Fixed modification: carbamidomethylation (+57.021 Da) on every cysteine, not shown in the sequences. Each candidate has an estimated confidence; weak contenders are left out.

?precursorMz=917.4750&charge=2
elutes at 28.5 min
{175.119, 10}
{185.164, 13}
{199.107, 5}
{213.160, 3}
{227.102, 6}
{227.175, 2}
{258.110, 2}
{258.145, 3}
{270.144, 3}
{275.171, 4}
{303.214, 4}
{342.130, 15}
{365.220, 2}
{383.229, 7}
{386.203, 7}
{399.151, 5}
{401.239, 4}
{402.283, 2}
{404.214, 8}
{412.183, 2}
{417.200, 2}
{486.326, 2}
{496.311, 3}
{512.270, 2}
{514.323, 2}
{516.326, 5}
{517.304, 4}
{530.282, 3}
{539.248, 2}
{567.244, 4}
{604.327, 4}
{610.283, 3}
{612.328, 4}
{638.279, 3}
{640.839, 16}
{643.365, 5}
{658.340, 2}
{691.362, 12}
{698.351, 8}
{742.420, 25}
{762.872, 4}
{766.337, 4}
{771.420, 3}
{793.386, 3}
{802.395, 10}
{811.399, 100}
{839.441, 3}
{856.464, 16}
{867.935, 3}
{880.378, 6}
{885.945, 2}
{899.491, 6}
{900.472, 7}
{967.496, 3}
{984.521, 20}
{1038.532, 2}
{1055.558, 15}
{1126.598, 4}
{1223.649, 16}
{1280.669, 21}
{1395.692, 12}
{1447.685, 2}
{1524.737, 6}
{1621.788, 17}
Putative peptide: VIPEDGPAAQNPENVKR - firm
Modified residues: none; Formula: C78H128N24O27; Theoretical neutral mass: 1832.9381 Da; Error: -1.4 ppm; Matched intensity: 75%; Cleavages seen: 15 of 16; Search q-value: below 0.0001; Protein: 2-oxoglutarate dehydrogenase complex component E1 (OGDH, Q02218); Neutral mass: 1832.935 Da; Order taken from the database: P12-E13
Matched peaks:
y1 +R: 175.119
y2 +K: 303.214
y3 +V: 402.283
y4 +N: 516.326
y6 +PE: 742.420
y7 +N: 856.464
y8 +Q: 984.521
y9 +A: 1055.558
y10 +A: 1126.598
y11 +P: 1223.649
y11^2: 612.328
y12 +G: 1280.669
y12^2: 640.839
y13 +D: 1395.692
y13^2: 698.351
y14 +E: 1524.737
y14^2: 762.872
y15 +P: 1621.788
y15^2: 811.399
y16^2 +I: 867.935
b2 +VI: 213.160
y7-NH3: 839.441
y8-NH3: 967.496
y9-NH3: 1038.532
y15-H2O^2: 802.395
a2: 185.164
internal-PE-CO: 199.107
internal-PE: 227.102
internal-PED: 342.130
internal-PEDG: 399.151
internal-PEDGPA: 567.244

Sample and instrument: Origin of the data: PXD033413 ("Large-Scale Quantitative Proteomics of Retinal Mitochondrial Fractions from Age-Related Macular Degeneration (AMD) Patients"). Source species: Homo sapiens. Digestion: trypsin. MS/MS acquired on Orbitrap Fusion Lumos.